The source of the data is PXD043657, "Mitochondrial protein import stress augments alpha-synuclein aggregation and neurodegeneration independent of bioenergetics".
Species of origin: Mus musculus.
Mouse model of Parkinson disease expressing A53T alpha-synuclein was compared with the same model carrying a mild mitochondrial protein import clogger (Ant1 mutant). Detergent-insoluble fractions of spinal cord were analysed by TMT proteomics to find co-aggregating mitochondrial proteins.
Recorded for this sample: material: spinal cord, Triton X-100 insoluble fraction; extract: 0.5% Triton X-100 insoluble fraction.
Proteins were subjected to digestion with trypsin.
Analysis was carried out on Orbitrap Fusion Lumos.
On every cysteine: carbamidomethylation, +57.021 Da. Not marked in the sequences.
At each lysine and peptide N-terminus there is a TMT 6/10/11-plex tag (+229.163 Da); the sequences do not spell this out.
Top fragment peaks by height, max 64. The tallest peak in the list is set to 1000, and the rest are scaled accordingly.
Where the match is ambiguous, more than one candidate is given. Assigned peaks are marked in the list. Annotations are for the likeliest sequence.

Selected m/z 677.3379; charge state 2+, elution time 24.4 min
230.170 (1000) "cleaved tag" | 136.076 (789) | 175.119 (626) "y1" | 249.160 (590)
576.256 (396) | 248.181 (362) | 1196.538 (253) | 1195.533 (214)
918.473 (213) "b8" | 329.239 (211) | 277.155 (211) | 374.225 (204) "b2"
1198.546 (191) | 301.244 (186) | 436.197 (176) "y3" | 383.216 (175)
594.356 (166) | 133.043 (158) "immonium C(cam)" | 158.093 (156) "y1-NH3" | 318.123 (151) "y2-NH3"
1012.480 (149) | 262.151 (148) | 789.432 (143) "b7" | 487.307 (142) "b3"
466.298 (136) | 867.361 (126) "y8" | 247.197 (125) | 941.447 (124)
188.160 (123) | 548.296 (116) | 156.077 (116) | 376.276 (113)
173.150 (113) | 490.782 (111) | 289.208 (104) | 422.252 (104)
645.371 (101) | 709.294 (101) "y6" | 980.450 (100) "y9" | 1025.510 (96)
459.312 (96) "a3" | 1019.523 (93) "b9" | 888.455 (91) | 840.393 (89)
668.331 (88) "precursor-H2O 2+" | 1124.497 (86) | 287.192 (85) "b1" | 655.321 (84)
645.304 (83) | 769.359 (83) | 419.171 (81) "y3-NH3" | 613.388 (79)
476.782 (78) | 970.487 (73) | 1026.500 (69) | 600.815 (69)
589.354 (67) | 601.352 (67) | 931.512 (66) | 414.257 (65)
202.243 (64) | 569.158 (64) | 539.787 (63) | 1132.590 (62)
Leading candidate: GSLGTSGETCR (very high)
Precursor error: +4.1 ppm
Explained intensity: 35%
Species: Mus musculus
Measured neutral mass: 1352.661 Da
Stretches of unproven order: G4-T5, S6-G7